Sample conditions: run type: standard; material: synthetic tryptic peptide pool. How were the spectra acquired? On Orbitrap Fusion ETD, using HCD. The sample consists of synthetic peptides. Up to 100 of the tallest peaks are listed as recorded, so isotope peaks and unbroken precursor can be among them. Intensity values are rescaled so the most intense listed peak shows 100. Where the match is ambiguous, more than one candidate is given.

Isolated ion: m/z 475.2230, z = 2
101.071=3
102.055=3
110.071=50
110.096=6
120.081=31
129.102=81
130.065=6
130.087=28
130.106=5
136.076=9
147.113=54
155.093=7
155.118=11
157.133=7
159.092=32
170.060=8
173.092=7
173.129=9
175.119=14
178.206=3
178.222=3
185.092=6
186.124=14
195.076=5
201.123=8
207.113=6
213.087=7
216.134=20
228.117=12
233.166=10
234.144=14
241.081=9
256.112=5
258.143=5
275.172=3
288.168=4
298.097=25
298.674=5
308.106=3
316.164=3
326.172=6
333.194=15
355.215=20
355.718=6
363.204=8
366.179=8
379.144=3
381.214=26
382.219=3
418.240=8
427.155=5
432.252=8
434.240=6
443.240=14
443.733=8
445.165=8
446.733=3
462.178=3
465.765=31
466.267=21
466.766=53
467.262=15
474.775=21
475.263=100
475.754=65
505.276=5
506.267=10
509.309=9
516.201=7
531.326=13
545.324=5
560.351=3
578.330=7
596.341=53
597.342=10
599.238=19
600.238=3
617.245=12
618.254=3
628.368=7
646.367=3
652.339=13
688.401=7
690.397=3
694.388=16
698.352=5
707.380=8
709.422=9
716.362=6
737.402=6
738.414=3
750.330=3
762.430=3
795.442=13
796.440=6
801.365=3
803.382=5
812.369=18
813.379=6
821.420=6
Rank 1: HC[+57.0215]FATWK [99%]
PTMs: carbamidomethylation on C2 | Calculated mass: 948.4276 Da | Precursor error: +4.0 ppm | Matched intensity: 33% | Bonds covered: 6 of 6
Explained peaks: imm. H = 110.071; imm. F = 120.081; y1-H2O+ = 129.102; y1-NH3+ = 130.087; y1-H2O+ M+1 = 130.106; y1+ = 147.113; imm. W = 159.092; b2+ = 298.097; y2-NH3+ = 316.164; y2+ = 333.194; C[+57.0215]FA internal = 379.144; b3-H2O+ = 427.155; y3+ = 434.240; b3+ = 445.165; y4+ = 505.276; b4+ = 516.201; b5-H2O+ = 599.238; b5-H2O+ M+1 = 600.238; b5+ = 617.245; b5+ M+1 = 618.254; y5+ = 652.339; y6+ = 812.369; y6+ M+1 = 813.379